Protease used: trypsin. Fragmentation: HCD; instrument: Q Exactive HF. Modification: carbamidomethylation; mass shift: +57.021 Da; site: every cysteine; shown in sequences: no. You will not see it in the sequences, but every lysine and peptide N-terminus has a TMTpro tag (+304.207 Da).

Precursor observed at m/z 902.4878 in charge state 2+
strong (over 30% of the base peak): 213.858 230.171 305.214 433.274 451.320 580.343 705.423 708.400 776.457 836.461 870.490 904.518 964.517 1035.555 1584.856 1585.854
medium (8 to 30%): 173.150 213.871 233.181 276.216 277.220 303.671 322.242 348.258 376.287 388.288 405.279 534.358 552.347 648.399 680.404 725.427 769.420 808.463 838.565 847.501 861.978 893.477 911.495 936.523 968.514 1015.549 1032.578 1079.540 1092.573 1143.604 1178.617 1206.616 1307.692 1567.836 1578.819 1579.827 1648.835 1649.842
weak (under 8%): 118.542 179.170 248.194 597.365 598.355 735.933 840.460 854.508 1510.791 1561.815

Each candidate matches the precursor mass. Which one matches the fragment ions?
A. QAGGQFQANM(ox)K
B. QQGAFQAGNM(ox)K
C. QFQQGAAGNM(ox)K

The answer is QFQQGAAGNM(ox)K, option C.

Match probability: 99%
Labelled peaks:
451.320  y1
598.355  y2
769.420  y4
840.460  y5
911.495  y6
968.514  y7
433.274  b1
580.343  b2
708.400  b3
836.461  b4
893.477  b5
964.517  b6
1035.555  b7
1092.573  b8
1206.616  b9
534.358  y2-CH4SO
648.399  y3-CH4SO
705.423  y4-CH4SO
776.457  y5-CH4SO
847.501  y6-CH4SO
904.518  y7-CH4SO
1032.578  y8-CH4SO
1079.540  y8-NH3
405.279  a1
552.347  a2
680.404  a3
808.463  a4
936.523  a6
1178.617  a9
870.490  parent-CH4SO++
305.214  tag ion